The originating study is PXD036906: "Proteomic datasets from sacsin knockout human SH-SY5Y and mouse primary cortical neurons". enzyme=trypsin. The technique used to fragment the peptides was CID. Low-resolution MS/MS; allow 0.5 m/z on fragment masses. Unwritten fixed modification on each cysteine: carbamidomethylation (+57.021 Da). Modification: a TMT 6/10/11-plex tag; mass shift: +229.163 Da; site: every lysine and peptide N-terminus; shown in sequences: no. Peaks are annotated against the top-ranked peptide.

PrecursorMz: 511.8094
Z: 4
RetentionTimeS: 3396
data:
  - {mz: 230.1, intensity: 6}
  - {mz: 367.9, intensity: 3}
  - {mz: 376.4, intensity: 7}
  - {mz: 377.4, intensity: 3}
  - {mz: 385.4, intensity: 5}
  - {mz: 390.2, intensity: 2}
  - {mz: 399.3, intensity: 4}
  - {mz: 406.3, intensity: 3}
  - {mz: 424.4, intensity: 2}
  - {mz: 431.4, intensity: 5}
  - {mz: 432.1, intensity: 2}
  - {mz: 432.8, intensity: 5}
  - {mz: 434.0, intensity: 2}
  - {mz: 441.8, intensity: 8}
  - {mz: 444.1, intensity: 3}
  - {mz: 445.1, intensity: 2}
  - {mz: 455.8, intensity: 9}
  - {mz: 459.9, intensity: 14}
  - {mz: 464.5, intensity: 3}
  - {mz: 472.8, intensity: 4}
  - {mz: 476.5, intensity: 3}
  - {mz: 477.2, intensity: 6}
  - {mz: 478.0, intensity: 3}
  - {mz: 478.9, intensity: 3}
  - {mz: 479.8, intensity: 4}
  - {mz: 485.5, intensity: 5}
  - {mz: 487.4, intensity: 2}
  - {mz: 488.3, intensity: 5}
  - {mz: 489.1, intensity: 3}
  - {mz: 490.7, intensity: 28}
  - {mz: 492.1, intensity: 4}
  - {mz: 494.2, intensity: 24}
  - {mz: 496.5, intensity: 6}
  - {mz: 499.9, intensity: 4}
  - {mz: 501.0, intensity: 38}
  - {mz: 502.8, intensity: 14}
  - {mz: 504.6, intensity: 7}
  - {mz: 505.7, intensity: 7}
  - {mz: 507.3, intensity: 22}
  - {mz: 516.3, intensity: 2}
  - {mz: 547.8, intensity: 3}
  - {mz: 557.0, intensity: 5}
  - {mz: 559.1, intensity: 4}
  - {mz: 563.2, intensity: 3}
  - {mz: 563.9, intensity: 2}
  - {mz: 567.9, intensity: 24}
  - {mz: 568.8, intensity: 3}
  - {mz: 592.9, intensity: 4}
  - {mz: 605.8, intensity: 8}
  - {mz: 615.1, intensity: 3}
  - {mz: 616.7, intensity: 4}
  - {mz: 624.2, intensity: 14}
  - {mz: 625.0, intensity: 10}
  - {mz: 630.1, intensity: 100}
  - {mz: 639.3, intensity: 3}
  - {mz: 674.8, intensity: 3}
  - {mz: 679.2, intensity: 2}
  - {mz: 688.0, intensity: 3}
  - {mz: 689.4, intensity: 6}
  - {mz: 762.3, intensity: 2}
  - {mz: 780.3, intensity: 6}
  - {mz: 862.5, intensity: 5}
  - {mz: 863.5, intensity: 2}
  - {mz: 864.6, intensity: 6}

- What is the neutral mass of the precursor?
  2043.208 Da = 4 × (m/z − 1.00728).

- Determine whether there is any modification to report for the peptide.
  No, none to report.

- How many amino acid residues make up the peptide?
  The peptide is 11 residues long.

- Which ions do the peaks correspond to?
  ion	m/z
b5^2+	455.8
y4^2+	459.9
parent-18^4+	507.3
y6^2+	567.9
y7^2+	624.2

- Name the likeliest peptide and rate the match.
  RFYTIDTGQKK
Probability: 99%

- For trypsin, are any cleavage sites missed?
  It contains 2, located after R1 and K10.

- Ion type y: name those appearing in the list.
  y4, y6 and y7.

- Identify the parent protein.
  Oxidation resistance protein 1 (Oxr1, Q4KMM3), residues 69 to 79.